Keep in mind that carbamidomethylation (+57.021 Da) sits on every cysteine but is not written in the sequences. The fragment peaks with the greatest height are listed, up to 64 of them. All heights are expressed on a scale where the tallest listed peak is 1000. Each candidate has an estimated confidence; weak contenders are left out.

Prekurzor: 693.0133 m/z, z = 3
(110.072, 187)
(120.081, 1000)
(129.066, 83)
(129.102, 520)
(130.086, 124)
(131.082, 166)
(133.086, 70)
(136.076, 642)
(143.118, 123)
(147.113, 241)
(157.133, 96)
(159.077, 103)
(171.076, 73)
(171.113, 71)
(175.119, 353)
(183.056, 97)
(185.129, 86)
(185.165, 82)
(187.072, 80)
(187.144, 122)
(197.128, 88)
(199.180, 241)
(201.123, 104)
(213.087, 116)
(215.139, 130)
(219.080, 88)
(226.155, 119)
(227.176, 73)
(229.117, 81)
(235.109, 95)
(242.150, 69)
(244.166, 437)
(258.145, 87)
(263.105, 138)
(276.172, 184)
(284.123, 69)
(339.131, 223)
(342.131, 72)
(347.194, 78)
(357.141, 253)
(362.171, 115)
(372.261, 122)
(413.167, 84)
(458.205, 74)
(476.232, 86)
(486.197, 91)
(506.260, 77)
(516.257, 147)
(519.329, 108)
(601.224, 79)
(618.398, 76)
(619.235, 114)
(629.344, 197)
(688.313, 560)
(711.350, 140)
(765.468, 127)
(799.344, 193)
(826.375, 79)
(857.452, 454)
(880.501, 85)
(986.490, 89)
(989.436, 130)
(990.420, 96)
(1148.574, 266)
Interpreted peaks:
- y1 +K, 147.113
- y3 +AE, 347.194
- y4 +E, 476.232
- y6 +PD, 688.313
- y9 +GLQ, 986.490
- b4, 516.257
- b5 +L, 629.344
- b7 +ID, 857.452
- b10 +FSG, 1148.574
- y1-18, 129.102
- y1-17, 130.086
- y2-18, 258.145
- y7-17, 799.344
- int. PDE, 342.131
- int. PDEA, 413.167
- F immonium, 120.081
Candidate: FRPDLIDFSGLQPDEAEK (firm, 99%)
Mods: none; Formula: C93H141N23O31; Matched intensity: 39%; Bonds covered: 9 of 17; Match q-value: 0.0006

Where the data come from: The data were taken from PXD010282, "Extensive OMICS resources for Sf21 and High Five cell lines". Species in the dataset: Spodoptera frugiperda and Trichoplusia ni. The proteins had been digested by trypsin. Fragment m/z values are singly charged equivalents where a charge could be assigned, and as recorded otherwise.